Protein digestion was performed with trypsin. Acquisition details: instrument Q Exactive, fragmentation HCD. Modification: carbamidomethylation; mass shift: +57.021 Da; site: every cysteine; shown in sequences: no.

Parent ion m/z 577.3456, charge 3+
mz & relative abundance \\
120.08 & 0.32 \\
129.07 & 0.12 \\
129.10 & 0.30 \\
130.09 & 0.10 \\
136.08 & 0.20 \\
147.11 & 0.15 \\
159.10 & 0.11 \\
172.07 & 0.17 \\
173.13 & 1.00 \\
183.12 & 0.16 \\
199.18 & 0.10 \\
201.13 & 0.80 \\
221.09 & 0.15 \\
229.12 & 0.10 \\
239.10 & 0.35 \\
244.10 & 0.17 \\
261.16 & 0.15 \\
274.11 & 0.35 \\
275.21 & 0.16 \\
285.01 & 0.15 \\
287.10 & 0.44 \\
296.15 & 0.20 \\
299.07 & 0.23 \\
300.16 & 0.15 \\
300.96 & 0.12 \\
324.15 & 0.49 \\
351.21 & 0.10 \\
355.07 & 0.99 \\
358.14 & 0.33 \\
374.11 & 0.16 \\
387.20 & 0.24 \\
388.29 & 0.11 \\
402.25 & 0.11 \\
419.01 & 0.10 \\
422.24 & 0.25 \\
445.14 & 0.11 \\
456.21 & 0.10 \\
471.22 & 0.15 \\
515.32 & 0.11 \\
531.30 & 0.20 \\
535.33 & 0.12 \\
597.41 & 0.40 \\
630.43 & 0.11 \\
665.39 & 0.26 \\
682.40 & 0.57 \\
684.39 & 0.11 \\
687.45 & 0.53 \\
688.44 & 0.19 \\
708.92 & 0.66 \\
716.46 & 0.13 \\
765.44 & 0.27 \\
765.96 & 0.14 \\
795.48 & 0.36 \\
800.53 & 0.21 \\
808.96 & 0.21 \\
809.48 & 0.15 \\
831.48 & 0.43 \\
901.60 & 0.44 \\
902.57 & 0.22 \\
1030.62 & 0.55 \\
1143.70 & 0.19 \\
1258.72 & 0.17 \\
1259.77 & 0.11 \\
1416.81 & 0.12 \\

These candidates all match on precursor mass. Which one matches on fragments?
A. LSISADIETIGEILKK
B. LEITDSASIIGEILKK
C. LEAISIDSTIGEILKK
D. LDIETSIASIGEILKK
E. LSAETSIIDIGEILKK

Answer: A
b and y ion matches: 13 for A, 6 for B, 8 for C, 8 for D and 9 for E.

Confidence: near certain, 99%
What each peak is: 129.10 y1-H2O | 130.09 y1-NH3 | 147.11 y1 | 173.13 a2 | 183.12 b2-H2O | 201.13 b2 | 274.11 internal SAD | 275.21 y2 | 300.16 internal ADI | 388.29 y3 | 630.43 y5 | 665.39 y12 2+ | 687.45 y6 | 708.92 y13 2+ | 765.44 y14 2+ | 800.53 y7 | 808.96 y15 2+ | 1030.62 y9 | 1143.70 y10 | 1258.72 y11 | 1416.81 y13